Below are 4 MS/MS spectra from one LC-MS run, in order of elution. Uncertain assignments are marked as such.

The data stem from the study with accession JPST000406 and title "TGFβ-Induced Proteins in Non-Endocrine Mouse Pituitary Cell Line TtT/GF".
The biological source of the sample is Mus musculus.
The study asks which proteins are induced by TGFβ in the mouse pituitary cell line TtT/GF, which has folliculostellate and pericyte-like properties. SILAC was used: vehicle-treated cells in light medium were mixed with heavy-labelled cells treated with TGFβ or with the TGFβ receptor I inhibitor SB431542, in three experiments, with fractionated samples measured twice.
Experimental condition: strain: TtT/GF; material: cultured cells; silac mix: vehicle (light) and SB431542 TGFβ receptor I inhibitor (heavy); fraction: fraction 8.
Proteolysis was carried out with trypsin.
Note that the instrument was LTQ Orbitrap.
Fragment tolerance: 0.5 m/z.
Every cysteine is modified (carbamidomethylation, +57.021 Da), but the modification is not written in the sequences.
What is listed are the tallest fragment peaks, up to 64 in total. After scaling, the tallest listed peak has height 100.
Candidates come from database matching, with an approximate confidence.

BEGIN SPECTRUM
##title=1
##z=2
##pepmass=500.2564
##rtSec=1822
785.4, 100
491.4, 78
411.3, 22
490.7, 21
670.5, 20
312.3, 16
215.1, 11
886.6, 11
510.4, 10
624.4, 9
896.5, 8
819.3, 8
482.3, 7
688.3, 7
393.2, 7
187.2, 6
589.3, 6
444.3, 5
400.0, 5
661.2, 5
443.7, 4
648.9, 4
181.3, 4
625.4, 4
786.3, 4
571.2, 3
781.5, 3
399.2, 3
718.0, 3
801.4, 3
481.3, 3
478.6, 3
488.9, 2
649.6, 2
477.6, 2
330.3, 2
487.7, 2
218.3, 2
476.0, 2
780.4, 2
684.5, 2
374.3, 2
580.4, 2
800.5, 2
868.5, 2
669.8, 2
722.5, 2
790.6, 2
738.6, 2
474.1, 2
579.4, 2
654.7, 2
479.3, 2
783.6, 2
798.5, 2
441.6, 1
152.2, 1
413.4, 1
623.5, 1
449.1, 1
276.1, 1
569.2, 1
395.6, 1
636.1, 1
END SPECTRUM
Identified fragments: y1 = 181.3, y3 = 411.3, y4 = 510.4, y5 = 670.5, y6 = 785.4, y7 = 886.6, b2 = 215.1, b3 = 330.3, b5 = 589.3, b6 = 688.3, b7 = 819.3, b5-H2O = 571.2, b7-H2O = 801.4, a2 = 187.2, y2 or b3-H2O = 312.3, parent-H2O++ = 491.4, y6 M+1 = 786.3
Possible identities:
1. LTDCVVMR(+6.02), probability 99%

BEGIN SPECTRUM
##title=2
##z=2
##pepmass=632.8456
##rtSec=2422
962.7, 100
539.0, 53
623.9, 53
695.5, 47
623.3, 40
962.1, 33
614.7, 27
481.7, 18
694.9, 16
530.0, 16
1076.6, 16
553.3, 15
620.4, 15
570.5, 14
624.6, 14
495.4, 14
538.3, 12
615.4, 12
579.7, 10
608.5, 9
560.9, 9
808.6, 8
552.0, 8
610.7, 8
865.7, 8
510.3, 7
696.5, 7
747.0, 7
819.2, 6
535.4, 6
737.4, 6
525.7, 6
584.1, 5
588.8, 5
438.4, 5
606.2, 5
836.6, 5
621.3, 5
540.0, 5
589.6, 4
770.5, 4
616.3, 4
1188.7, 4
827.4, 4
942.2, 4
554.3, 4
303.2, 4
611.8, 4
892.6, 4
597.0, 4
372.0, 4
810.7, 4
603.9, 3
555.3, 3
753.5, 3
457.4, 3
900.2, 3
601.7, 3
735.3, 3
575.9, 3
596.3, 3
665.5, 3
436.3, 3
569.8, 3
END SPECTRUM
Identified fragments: y4 = 438.4, y5 = 495.4, y6 = 608.5, y7 = 695.5, y8 = 808.6, y9 = 865.7, y10 = 962.7, y11 = 1076.6, y11++ = 539.0, y12++ = 589.6, b3 = 303.2, b5 = 457.4, b6 = 570.5, b8 = 770.5, b9 = 827.4, y11-H2O++ = 530.0, b8-NH3 = 753.5, parent-H2O++ = 623.9, y7 M+1 = 696.5
Possible identities:
1. STNPGISIGDVAK(+6.02), probability 99%

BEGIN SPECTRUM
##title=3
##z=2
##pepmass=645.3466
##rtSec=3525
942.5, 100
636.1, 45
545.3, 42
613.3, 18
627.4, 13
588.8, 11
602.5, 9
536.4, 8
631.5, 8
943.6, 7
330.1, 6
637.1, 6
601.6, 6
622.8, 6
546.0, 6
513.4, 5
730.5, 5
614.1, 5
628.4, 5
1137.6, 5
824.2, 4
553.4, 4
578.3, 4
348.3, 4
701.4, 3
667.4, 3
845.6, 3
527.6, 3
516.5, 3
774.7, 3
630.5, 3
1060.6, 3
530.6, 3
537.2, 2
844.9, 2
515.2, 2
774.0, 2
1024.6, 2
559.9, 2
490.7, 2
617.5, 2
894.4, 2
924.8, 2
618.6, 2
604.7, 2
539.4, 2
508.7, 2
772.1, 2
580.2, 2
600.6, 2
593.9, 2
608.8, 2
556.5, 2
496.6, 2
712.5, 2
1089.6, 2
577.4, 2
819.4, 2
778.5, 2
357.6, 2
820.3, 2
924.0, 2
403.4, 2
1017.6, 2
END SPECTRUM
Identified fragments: y4 = 516.5, y5 = 631.5, y6 = 730.5, y7 = 845.6, y8 = 942.5, y9++ = 545.3, y10++ = 588.8, b3 = 348.3, b9 = 1024.6, b10 = 1137.6, y5-H2O = 613.3, y9-H2O++ = 536.4, parent-H2O++ = 636.1, y8 M+1 = 943.6
Possible identities:
1. ISM(+15.99)PDVDLHIK(+6.02), probability 50%
2. ISM(+15.99)PDVDLHLK(+6.02), probability 50%

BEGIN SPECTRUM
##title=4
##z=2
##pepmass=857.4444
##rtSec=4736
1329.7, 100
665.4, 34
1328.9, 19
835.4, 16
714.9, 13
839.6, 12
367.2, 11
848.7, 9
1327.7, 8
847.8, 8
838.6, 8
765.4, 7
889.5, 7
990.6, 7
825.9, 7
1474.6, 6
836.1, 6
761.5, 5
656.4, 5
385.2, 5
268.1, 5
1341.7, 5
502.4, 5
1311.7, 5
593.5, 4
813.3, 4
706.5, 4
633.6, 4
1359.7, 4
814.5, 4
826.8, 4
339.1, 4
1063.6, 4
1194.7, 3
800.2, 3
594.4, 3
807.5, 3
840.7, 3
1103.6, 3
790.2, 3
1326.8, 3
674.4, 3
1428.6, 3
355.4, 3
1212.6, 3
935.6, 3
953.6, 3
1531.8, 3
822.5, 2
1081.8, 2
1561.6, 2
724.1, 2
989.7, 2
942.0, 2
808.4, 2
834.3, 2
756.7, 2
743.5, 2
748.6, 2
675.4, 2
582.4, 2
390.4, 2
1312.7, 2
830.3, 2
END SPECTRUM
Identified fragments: y3 = 355.4, y4 = 502.4, y5 = 633.6, y6 = 761.5, y7 = 889.5, y8 = 990.6, y9 = 1103.6, y11 = 1329.7, y11++ = 665.4, y12++ = 714.9, b4 = 385.2, b9 = 953.6, b10 = 1081.8, b11 = 1212.6, b12 = 1359.7, y6-H2O = 743.5, y11-H2O = 1311.7, b3-H2O = 268.1, b4-H2O = 367.2, b6-H2O = 593.5, b7-H2O = 706.5, b8-H2O = 807.5, b9-H2O = 935.6, b10-H2O = 1063.6, b11-H2O = 1194.7, b12-H2O = 1341.7, parent-H2O++ = 848.7, b8-H2O M+1 = 808.4
Possible identities:
1. ALTVPELTQQMFDSK(+6.02), probability 99%